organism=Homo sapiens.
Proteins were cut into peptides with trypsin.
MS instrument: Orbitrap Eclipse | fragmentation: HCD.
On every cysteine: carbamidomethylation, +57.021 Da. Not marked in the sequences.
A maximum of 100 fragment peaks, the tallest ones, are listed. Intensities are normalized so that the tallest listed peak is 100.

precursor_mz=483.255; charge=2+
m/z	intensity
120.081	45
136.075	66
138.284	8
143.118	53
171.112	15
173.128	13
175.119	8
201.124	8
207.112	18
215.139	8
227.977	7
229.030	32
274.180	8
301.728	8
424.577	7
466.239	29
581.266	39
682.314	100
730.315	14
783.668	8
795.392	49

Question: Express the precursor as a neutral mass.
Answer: The neutral mass is 964.495 Da, from (m/z − 1.00728) × 2.

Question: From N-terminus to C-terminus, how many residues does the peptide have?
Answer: Length: 9 residues.

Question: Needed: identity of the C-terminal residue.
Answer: Arginine, i.e. R.

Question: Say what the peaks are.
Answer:
175.119  y1+ +R
466.239  y4+ +SFG
581.266  y5+ +D
682.314  y6+ +T
795.392  y7+ +I
171.112  b2+ +GI
143.118  a2+
215.139  IT internal
120.081  F immonium

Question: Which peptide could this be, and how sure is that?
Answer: GIITDSFGR - probable, 95%; or GILTDSFGR - outside chance, 5%
These differ only by I and L, which have the same mass.

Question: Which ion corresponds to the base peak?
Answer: The peak at m/z 682.314 is the ion y6+, which here means the last 6 residues (TDSFGR), charge 1+.

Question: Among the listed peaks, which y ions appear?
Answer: y1, y4, y5, y6 and y7.

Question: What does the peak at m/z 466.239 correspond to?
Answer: The ion y4+ accounts for m/z 466.239: the last 4 residues (SFGR), charge 1+.

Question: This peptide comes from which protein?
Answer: Cerebral cavernous malformations 2 protein (CCM2, Q9BSQ5), residues 379 to 387 (other genes whose proteins hold it: 1).